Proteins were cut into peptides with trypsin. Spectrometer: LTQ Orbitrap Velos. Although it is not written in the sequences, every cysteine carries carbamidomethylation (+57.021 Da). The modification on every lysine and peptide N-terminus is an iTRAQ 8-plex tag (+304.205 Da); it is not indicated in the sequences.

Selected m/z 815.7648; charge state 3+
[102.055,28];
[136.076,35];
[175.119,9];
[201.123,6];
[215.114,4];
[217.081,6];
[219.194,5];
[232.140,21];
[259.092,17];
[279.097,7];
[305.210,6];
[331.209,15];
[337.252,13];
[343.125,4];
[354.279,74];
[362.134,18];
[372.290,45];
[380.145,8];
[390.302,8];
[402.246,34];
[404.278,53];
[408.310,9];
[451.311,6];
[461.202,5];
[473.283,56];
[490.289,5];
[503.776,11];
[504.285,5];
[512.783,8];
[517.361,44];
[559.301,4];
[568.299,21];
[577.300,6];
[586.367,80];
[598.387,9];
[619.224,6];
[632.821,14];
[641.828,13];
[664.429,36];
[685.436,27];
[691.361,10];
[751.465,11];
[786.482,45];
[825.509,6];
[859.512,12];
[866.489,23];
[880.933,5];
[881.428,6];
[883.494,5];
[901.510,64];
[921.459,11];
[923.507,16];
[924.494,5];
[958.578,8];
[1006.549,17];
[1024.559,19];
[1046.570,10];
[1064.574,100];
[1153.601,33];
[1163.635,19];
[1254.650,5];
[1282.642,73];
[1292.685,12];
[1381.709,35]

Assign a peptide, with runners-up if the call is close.
VLFSDGTEEVYDTVLAAVGR
Certainty: high

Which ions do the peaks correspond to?
ion	m/z
immonium E	102.055
immonium Y	136.076
y1	175.119
internal-TV	201.123
y2-17	215.114
internal-DT	217.081
y2	232.140
internal-EE	259.092
internal-YD	279.097
cleaved tag	305.210
y3	331.209
internal-YDT-18	362.134
internal-YDT	380.145
y4	402.246
b1	404.278
y5	473.283
b2	517.361
y6	586.367
b3	664.429
y7	685.436
b4	751.465
y8	786.482
b5	866.489
y9-18	883.494
y9	901.510
b6	923.507
b7-18	1006.549
b7	1024.559
y10-18	1046.570
y10	1064.574
b8	1153.601
y11	1163.635
a9	1254.650
b9	1282.642
y12	1292.685
b10	1381.709